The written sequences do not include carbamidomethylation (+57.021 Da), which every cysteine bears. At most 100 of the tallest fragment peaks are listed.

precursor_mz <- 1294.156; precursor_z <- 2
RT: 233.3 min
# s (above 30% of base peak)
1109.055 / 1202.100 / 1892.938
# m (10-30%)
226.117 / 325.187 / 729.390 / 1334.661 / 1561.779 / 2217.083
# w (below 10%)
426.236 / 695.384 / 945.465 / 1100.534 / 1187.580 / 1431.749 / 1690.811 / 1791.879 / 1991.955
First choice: ALWPQVTTENLFELTDYAGYKK (highly likely)
Modifications: none; Species: Pseudomonas putida; Neutral mass: 2586.297 Da
Peak identities: y6+ = 729.390; y8+ = 945.465; y10+ = 1187.580; y11+ = 1334.661; y13+ = 1561.779; y14+ = 1690.811; y15+ = 1791.879; y16+ = 1892.938; y19+ = 2217.083; y19++ = 1109.055; y20++ = 1202.100; b6+ = 695.384; y19-NH3++ = 1100.534; int PQ = 226.117; int PQV = 325.187; int PQVT = 426.236

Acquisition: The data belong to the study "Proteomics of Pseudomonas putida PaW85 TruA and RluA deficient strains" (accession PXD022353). This one is from Pseudomonas putida KT2440. Experimental condition: strain: PaW85 (KT2440 isogenic); material: whole cells; genotype: rluA deletion; medium: M9 glucose + casamino acids; time: mid-log phase. Cleaved with trypsin. The peptides were measured on LTQ Orbitrap XL.